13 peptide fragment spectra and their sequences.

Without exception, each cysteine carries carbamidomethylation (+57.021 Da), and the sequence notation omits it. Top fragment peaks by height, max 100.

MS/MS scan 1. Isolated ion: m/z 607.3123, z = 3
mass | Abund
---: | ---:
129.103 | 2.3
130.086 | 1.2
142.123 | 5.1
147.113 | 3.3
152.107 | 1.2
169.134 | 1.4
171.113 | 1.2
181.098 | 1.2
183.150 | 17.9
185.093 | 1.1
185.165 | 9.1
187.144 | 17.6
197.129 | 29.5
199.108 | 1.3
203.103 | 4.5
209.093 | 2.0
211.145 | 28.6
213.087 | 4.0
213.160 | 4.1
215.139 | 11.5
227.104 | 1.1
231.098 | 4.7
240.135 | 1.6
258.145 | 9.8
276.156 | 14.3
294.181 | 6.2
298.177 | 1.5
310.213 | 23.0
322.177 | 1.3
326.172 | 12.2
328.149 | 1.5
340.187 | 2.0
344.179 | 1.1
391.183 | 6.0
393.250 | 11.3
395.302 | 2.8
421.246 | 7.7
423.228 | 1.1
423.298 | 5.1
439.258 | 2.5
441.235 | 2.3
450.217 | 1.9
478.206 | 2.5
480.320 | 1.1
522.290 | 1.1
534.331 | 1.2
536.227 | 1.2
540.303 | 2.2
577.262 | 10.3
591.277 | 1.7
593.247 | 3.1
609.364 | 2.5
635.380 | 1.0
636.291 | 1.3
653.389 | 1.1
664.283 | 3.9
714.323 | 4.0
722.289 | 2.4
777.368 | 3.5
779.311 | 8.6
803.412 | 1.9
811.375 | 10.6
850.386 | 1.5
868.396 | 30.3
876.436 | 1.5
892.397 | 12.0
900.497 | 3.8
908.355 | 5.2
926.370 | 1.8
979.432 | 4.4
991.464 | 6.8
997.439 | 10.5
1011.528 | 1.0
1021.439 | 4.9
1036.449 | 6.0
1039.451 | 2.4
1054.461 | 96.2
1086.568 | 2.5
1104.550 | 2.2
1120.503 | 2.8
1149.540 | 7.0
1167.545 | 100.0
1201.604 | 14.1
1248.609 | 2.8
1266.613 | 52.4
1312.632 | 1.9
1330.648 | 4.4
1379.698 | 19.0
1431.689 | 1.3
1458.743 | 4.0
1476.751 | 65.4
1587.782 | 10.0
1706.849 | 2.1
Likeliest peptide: ITEPLVLGEGPHWDEK
Chance of being right: 99%
Next best: none
Calculated monoisotopic mass: 1818.9152 Da
Mass error: -0.1 ppm
Observed mass: 1818.915 Da
Order taken from the database: none
Fragment assignments: y1-H2O at 129.10 | y1-NH3 at 130.09 | y1 at 147.11 | internal LG at 171.11 | internal PL-CO at 183.15 | internal LV-CO at 185.17 | a2 at 187.14 | b2-H2O at 197.13 | internal EP-CO at 199.11 | internal TE-CO at 203.10 | internal EP-H2O at 209.09 | internal PL at 211.15 | internal TE-H2O at 213.09 | internal LV at 213.16 | b2 at 215.14 | internal EP at 227.10 | internal TE at 231.10 | y2-H2O at 258.15 | y2 at 276.16 | internal PLV at 310.21 | internal EPL-H2O at 322.18 | b3-H2O at 326.17 | internal TEP at 328.15 | internal EPL at 340.19 | b3 at 344.18 | y3 at 391.18 | b4-H2O at 423.23 | internal PLVL at 423.30 | internal EPLV at 439.26 | b4 at 441.24 | internal PLVLG at 480.32 | internal PHWD at 536.23 | y4 at 577.26 | internal PLVLGE at 609.36 | b6-H2O at 635.38 | b6 at 653.39 | y5 at 714.32 | y6 at 811.38 | y7-H2O at 850.39 | y7 at 868.40 | y8-H2O at 979.43 | y8 at 997.44 | y9-H2O at 1036.45 | y9 at 1054.46 | y10-H2O at 1149.54 | y10 at 1167.55 | y11-H2O at 1248.61 | y11 at 1266.61 | y12 at 1379.70 | y13-H2O at 1458.74 | y13 at 1476.75 | y14-H2O at 1587.78 | y15 at 1706.85

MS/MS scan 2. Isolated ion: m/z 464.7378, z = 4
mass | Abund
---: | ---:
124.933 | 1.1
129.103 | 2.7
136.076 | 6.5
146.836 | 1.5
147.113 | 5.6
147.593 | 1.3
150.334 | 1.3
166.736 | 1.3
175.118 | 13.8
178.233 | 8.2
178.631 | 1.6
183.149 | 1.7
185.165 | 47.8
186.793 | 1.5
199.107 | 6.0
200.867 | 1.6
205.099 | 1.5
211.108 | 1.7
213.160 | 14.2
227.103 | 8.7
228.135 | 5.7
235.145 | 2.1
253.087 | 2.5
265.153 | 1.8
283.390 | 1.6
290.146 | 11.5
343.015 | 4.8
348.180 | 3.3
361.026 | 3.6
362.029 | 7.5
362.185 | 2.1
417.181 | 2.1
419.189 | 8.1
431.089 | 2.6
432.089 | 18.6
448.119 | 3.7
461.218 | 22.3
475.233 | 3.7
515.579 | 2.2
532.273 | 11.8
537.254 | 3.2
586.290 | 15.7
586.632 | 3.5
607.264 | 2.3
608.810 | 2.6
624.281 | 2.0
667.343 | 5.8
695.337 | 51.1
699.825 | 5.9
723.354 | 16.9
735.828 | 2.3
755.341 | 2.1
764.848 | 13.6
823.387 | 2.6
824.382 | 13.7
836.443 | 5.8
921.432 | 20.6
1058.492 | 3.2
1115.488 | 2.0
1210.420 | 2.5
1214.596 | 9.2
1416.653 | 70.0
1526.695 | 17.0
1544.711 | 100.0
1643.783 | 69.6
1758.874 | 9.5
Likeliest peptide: VIVQSDRHPEYLEDR
Chance of being right: 99%
Next best: none
Calculated monoisotopic mass: 1854.9224 Da
Mass error: -0.2 ppm
Observed mass: 1854.922 Da
Order taken from the database: S5-D6
Fragment assignments: immonium Y at 136.08 | y1 at 175.12 | a2 at 185.17 | internal PE-CO at 199.11 | b2 at 213.16 | internal PE at 227.10 | internal VQ at 228.14 | y2 at 290.15 | y3 at 419.19 | y7(2+) at 461.22 | y12(3+) at 515.58 | y4 at 532.27 | y14(3+) at 586.29 | y5 at 695.34 | y11-H2O(2+) at 699.83 | y6 at 824.38 | y7 at 921.43 | y8 at 1058.49 | y9 at 1214.60 | y11 at 1416.65 | y12-H2O at 1526.70 | y12 at 1544.71 | y13 at 1643.78

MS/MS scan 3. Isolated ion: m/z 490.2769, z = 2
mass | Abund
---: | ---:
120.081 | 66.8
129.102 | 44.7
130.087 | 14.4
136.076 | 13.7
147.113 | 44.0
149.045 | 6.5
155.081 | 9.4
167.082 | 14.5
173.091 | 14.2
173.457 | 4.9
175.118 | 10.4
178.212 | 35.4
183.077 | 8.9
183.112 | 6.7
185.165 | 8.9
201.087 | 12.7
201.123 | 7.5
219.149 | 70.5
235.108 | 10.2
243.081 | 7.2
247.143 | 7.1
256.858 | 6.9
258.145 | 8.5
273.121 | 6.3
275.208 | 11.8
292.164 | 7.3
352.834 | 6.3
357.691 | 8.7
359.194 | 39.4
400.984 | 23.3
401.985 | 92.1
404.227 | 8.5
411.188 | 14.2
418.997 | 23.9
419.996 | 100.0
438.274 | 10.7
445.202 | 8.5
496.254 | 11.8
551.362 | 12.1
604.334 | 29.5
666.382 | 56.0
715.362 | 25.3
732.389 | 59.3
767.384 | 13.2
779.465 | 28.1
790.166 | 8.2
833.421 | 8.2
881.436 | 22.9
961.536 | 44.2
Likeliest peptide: EALDLYKK
Chance of being right: 99%
Next best: none
Calculated monoisotopic mass: 978.5386 Da
Mass error: +0.7 ppm
Observed mass: 978.539 Da
Order taken from the database: E1-A2
Fragment assignments: y1-H2O at 129.10 | y1-NH3 at 130.09 | immonium Y at 136.08 | y1 at 147.11 | a2 at 173.09 | b2-H2O at 183.08 | b2 at 201.09 | y2 at 275.21 | b4-H2O at 411.19 | y3 at 438.27 | y4 at 551.36 | y5 at 666.38 | y6 at 779.47

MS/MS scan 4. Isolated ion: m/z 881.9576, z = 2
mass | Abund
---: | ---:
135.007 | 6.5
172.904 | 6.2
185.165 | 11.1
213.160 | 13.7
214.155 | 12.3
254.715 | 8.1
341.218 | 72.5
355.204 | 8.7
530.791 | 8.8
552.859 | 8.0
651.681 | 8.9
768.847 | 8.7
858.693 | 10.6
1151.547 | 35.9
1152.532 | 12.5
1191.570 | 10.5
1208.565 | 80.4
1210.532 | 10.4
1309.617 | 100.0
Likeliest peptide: LVQITGPNEENVNHAK
Chance of being right: 90%
Next best: none
Calculated monoisotopic mass: 1761.9010 Da
Mass error: -0.2 ppm
Observed mass: 1761.901 Da
Order taken from the database: L1-V2, P7-N13, H14-K16
Fragment assignments: a2 at 185.17 | b2 at 213.16 | b3 at 341.22 | y3 at 355.20 | y10 at 1151.55 | y11 at 1208.57 | y12 at 1309.62

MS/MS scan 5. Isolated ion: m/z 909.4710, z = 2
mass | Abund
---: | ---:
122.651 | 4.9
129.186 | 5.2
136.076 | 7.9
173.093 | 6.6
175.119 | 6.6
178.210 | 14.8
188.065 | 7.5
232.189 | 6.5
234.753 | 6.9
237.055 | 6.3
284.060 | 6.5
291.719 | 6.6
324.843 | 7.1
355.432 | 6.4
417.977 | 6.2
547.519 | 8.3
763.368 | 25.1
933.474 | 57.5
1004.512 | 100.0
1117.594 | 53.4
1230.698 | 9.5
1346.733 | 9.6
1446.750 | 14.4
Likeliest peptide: TAAGATDLLAGLSSSQAQR
Chance of being right: 90%
Next best: none
Calculated monoisotopic mass: 1816.9279 Da
Mass error: -0.3 ppm
Observed mass: 1816.927 Da
Order taken from the database: T1-A2, A3-A5, T6-L8, G11-L12, S13-Q18
Fragment assignments: b2 at 173.09 | y1 at 175.12 | y7 at 763.37 | y9 at 933.47 | y10 at 1004.51 | y11 at 1117.59 | y14 at 1446.75

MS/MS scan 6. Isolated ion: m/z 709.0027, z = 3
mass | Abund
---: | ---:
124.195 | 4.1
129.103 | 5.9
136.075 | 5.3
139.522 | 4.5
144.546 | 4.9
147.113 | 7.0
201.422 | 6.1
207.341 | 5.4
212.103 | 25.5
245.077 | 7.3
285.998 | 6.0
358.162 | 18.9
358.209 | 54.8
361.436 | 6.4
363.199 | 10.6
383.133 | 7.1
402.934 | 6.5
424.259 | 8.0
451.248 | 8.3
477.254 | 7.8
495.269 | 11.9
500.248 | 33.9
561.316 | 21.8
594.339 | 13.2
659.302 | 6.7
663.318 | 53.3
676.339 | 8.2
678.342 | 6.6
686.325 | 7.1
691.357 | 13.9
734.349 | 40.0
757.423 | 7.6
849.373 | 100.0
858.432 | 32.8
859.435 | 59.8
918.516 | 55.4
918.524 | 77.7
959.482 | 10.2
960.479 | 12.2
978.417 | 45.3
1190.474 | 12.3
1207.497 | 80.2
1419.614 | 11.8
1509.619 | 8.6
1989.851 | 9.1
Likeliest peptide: RLDDYADENDPNIVHPNK
Chance of being right: 99%
Next best: none
Calculated monoisotopic mass: 2123.9872 Da
Mass error: -0.4 ppm
Observed mass: 2123.986 Da
Order taken from the database: R1-D4, N9-D10, P11-I13, P16-N17
Fragment assignments: y1-H2O at 129.10 | immonium Y at 136.08 | y1 at 147.11 | internal PN at 212.10 | internal DE at 245.08 | y3 at 358.21 | internal PNIV at 424.26 | y8-NH3(2+) at 451.25 | y4 at 495.27 | b4 at 500.25 | internal PNIVH at 561.32 | y5 at 594.34 | b5 at 663.32 | b6 at 734.35 | b7 at 849.37 | y8 at 918.52 | b8 at 978.42 | b10-NH3 at 1190.47 | b10 at 1207.50

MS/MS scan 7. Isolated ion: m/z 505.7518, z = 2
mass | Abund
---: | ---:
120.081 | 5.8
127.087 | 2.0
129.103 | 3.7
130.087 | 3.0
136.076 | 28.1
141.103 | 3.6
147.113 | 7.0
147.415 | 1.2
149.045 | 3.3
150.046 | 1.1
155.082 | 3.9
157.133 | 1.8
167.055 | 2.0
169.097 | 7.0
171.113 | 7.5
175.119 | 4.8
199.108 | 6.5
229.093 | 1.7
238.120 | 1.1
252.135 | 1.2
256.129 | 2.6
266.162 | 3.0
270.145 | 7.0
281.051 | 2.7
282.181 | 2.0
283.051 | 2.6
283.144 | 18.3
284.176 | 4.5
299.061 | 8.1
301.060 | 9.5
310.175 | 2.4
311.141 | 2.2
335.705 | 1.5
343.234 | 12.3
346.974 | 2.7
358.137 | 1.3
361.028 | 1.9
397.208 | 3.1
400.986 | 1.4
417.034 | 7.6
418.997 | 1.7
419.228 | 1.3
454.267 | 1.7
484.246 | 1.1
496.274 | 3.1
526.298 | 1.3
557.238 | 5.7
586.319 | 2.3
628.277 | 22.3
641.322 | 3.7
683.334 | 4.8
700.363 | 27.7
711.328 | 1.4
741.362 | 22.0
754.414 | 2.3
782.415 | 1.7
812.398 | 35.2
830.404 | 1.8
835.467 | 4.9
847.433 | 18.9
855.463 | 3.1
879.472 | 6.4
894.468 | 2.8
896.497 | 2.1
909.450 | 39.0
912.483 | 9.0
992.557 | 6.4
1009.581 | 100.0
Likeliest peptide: TPAIACSYK
Chance of being right: 99%
Next best: none
Calculated monoisotopic mass: 1009.4903 Da
Mass error: -1.2 ppm
Observed mass: 1009.489 Da
Order taken from the database: none
Fragment assignments: y1-H2O at 129.10 | y1-NH3 at 130.09 | immonium Y at 136.08 | y1 at 147.11 | a2 at 171.11 | b2 at 199.11 | b3-H2O at 252.14 | b3 at 270.15 | internal PAI at 282.18 | y2 at 310.18 | y3 at 397.21 | b5 at 454.27 | y4 at 557.24 | y5 at 628.28 | y6 at 741.36 | y7 at 812.40 | y8 at 909.45

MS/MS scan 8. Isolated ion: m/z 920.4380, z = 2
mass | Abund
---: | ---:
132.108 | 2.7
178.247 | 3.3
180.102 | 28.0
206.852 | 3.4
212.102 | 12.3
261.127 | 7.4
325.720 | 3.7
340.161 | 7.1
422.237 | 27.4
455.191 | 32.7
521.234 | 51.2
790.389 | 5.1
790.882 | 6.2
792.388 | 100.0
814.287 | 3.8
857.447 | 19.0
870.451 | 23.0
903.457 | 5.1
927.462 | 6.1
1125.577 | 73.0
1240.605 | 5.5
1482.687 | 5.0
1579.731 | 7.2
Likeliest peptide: IM[Oxidation]PNQDPTGPPMQVGNK
Chance of being right: 90%
Next best: none
Calculated monoisotopic mass: 1838.8655 Da
Mass error: -2.2 ppm
Observed mass: 1838.861 Da
Order taken from the database: I1-M2, N4-Q5, P7-T8, P10-G15, N16-K17
Fragment assignments: b2 at 261.13 | internal PNQ at 340.16 | b4-NH3 at 455.19 | y15(2+) at 790.39 | y8 at 870.45 | y9 at 927.46 | y11 at 1125.58 | y12 at 1240.61 | y14 at 1482.69 | b15 at 1579.73

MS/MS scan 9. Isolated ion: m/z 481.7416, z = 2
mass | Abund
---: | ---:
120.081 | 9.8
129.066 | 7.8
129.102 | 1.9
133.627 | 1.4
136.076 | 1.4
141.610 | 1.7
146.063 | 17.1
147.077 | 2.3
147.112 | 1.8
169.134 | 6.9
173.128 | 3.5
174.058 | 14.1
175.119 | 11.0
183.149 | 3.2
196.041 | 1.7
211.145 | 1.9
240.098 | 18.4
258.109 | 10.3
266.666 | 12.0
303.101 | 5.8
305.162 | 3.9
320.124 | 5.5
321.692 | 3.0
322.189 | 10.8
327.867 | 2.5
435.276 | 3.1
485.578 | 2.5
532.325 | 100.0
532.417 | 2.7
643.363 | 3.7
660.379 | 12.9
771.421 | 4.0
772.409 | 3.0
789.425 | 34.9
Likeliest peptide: [Acetyl]-MEQPLFR
Chance of being right: 99%
Next best: none
Calculated monoisotopic mass: 961.4691 Da
Mass error: -0.5 ppm
Observed mass: 961.469 Da
Order taken from the database: none
Fragment assignments: immonium F at 120.08 | a1 at 146.06 | b1 at 174.06 | y1 at 175.12 | internal PL-CO at 183.15 | internal PL at 211.15 | internal EQ-H2O at 240.10 | internal EQ at 258.11 | y4(2+) at 266.67 | b2 at 303.10 | y2-NH3 at 305.16 | y2 at 322.19 | y3 at 435.28 | y4 at 532.33 | y5-NH3 at 643.36 | y5 at 660.38 | y6-H2O at 771.42 | y6-NH3 at 772.41 | y6 at 789.43

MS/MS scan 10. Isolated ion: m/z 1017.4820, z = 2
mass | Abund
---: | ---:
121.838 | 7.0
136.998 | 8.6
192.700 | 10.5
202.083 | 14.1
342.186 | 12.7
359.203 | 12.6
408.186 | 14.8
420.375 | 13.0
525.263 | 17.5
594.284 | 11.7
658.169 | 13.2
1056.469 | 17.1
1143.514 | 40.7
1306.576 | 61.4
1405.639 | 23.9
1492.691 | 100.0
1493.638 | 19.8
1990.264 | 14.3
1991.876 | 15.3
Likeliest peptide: QLSNVSVYSYQDYQPSR
Chance of being right: 90%
Next best: none
Calculated monoisotopic mass: 2032.9490 Da
Mass error: +0.2 ppm
Observed mass: 2032.949 Da
Order taken from the database: Q1-V5, Y10-Q14, P15-R17
Fragment assignments: internal SN at 202.08 | y3 at 359.20 | b5-NH3 at 525.26 | y8 at 1056.47 | y9 at 1143.51 | y10 at 1306.58 | y11 at 1405.64 | y12 at 1492.69

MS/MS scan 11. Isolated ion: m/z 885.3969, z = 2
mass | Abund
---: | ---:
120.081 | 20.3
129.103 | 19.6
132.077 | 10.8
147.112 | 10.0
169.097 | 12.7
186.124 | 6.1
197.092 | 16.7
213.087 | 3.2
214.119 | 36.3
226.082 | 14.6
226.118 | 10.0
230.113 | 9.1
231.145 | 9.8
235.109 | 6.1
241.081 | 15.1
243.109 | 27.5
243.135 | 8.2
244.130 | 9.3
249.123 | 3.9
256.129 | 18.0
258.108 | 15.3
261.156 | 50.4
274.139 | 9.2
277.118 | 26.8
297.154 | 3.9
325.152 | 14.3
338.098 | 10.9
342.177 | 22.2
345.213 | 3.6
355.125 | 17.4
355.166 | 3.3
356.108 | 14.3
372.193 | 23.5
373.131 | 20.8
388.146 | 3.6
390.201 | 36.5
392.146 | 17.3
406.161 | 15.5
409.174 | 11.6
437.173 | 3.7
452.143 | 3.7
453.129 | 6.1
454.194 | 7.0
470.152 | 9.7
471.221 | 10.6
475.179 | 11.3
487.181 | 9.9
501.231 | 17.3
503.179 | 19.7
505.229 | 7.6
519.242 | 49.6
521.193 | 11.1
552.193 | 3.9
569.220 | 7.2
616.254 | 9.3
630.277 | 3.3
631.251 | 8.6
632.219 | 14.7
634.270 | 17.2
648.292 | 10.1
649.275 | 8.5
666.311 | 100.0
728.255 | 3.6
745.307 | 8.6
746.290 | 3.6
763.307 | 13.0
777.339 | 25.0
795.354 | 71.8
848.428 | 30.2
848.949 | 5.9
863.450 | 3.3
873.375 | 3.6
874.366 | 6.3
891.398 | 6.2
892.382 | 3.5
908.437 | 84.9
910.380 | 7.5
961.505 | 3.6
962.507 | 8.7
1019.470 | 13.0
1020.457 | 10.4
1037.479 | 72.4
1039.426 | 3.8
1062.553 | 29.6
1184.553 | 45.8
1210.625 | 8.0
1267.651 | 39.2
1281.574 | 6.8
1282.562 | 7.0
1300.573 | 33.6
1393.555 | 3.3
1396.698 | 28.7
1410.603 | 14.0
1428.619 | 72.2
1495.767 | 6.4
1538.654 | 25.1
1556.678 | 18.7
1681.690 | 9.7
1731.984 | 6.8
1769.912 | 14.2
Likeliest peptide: VNQEDFELEFEENK
Chance of being right: 99%
Next best: none
Calculated monoisotopic mass: 1768.7792 Da
Mass error: +0.0 ppm
Observed mass: 1768.779 Da
Order taken from the database: V1-N2
Fragment assignments: immonium F at 120.08 | y1-H2O at 129.10 | y1 at 147.11 | a2 at 186.12 | b2-NH3 at 197.09 | b2 at 214.12 | internal QE-CO at 230.11 | internal NQ at 243.11 | internal EL at 243.14 | y2-NH3 at 244.13 | internal FE-CO at 249.12 | internal QE at 258.11 | y2 at 261.16 | internal FE at 277.12 | b3-NH3 at 325.15 | b3 at 342.18 | y3-H2O at 372.19 | y3 at 390.20 | internal EDF at 392.15 | internal EFE at 406.16 | b4-NH3 at 454.19 | b4 at 471.22 | internal NQED at 487.18 | y4-H2O at 501.23 | internal DFEL at 505.23 | y4 at 519.24 | b5-NH3 at 569.22 | y5 at 666.31 | y6-H2O at 777.34 | y6 at 795.35 | y7 at 908.44 | y8-H2O at 1019.47 | y8-NH3 at 1020.46 | y8 at 1037.48 | y9 at 1184.55 | y10-H2O at 1281.57 | y10-NH3 at 1282.56 | y11-H2O at 1410.60 | y11 at 1428.62 | y12-H2O at 1538.65 | y12 at 1556.68

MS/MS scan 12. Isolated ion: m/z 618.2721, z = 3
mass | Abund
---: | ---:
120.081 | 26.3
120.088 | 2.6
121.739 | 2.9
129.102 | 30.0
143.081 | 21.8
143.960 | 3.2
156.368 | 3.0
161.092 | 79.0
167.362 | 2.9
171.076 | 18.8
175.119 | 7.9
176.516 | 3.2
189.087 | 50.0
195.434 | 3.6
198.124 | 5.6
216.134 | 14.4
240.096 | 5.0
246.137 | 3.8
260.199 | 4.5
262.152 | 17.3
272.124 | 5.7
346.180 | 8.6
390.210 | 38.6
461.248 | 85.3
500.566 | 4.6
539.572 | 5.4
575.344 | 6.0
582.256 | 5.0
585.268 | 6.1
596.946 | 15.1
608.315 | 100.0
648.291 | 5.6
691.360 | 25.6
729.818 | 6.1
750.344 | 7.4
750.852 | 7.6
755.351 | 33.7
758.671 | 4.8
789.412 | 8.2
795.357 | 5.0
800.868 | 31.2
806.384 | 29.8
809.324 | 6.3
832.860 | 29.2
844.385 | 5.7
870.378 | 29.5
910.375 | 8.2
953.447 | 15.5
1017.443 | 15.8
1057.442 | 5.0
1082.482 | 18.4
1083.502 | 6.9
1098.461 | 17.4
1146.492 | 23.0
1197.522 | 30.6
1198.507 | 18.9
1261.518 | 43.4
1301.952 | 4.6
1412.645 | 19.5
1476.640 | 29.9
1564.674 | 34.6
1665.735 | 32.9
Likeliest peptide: TSTSSKDEFDM[Oxidation]FAQSR
Chance of being right: 99%
Next best: none
Calculated monoisotopic mass: 1851.7945 Da
Mass error: -0.0 ppm
Observed mass: 1851.794 Da
Order taken from the database: T1-S2, T3-S4, S5-K6
Fragment assignments: immonium F at 120.08 | a2 at 161.09 | b2-H2O at 171.08 | y1 at 175.12 | b2 at 189.09 | internal SK-H2O at 198.12 | internal SK at 216.13 | y2 at 262.15 | b3-H2O at 272.12 | y3 at 390.21 | y4 at 461.25 | y5 at 608.32 | y12-H2O(2+) at 729.82 | y6 at 755.35 | y14-CH4SO(2+) at 800.87 | y7-CH4SO at 806.38 | y14(2+) at 832.86 | y7 at 870.38 | y8-CH4SO at 953.45 | y8 at 1017.44 | b10 at 1098.46 | y9 at 1146.49 | y10-CH4SO at 1197.52 | y10 at 1261.52 | y12-CH4SO at 1412.65 | y12 at 1476.64

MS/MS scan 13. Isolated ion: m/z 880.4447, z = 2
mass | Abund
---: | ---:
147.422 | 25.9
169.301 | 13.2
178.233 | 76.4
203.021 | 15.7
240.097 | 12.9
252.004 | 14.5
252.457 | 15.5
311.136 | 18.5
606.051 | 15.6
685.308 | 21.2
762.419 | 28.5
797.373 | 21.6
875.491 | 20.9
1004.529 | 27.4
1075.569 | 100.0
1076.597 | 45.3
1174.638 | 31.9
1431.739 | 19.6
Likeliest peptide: EAQEQVAELSAALSSAR
Chance of being right: 90%
Next best: none
Calculated monoisotopic mass: 1758.8748 Da
Mass error: +0.0 ppm
Observed mass: 1758.875 Da
Order taken from the database: E1-Q3, E4-Q5, L9-R17
Fragment assignments: b3-H2O at 311.14 | b6 at 685.31 | y9 at 875.49 | y10 at 1004.53 | y11 at 1075.57 | y12 at 1174.64 | y14 at 1431.74

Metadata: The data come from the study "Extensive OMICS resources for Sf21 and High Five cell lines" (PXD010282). Organisms in this study: Spodoptera frugiperda and Trichoplusia ni. Protein digestion was performed with trypsin. Fragment peaks have been charge-reduced to 1+ wherever their charge could be determined.